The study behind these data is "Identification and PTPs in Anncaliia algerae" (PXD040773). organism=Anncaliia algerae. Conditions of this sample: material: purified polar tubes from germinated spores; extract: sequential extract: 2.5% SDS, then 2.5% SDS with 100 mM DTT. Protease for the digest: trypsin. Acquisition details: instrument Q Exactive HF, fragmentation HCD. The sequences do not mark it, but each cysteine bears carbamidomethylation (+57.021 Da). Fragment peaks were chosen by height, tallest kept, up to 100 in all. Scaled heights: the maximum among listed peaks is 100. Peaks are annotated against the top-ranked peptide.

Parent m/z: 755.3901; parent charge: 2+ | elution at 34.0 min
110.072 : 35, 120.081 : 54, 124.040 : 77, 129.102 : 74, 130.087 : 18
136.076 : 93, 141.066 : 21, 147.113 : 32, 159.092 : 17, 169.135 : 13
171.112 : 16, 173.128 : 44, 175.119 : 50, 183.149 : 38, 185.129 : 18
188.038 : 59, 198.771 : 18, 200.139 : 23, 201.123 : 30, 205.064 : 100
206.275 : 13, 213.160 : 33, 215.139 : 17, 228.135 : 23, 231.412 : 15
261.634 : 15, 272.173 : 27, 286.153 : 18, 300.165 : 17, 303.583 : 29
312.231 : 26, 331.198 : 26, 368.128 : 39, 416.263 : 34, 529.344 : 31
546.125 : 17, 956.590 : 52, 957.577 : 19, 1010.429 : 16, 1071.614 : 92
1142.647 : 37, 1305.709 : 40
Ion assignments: 175.119 y1 +R, 416.263 y3 +LQ, 529.344 y4 +L, 956.590 y8, 1071.614 y9 +D, 1142.647 y10 +A, 1305.709 y11 +Y, 205.064 b2 +GM[+15.9949], 368.128 b3 +Y, 286.153 y2-NH3, 141.066 b2-CH4SO, 173.128 SL-CO internal, 200.139 LN-CO internal, 201.123 SL internal, 228.135 LN internal, 136.076 imm. Y
Call: GM[+15.9949]YADSLNLLLQR (near certain)
Chemical formula: C65H108N18O21S
Calculated monoisotopic mass: 1508.7657 Da
Error: -0.0 ppm
Bond coverage: 7 of 12
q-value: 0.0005
From protein: V-SNARE coiled-coil homology domain-containing protein (H312_01569, A0A059F1P8)
Measured neutral mass: 1508.766 Da
Residues whose order the peaks leave open: G1-M2, S6-L9, L11-Q12